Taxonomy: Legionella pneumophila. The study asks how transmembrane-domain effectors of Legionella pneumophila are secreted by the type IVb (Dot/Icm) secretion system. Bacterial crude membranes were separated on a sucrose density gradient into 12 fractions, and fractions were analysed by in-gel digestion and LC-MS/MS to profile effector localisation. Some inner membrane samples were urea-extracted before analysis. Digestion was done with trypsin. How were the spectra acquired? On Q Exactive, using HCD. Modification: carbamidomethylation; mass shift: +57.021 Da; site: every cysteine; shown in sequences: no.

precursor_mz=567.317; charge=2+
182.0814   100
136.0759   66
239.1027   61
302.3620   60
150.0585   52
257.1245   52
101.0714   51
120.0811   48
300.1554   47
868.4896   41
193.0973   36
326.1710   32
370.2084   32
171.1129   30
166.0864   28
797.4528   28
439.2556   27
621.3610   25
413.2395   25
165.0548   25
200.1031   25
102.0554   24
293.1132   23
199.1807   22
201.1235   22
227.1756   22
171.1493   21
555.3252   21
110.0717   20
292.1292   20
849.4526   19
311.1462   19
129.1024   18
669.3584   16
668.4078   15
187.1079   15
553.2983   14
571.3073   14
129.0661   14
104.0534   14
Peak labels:
mz,ion
182.08,y1 +Y
239.10,y2 +G
129.07,b2 +GA
257.12,b3 +Q
370.21,b4 +I
669.36,b7 +LGE
101.07,a2
300.16,LGE internal
413.24,ILGE internal
102.06,imm. E
136.08,imm. Y
Proposed sequence: GAQILGEIIGY - confident
Mods: none | Molecular formula: C52H84N12O16 | Backbone bonds with an ion: 6 of 10 | Observed mass: 1132.619 Da | Cleavage: one end was not made by the enzyme | Stretches of unproven order: G1-A2, L5-E7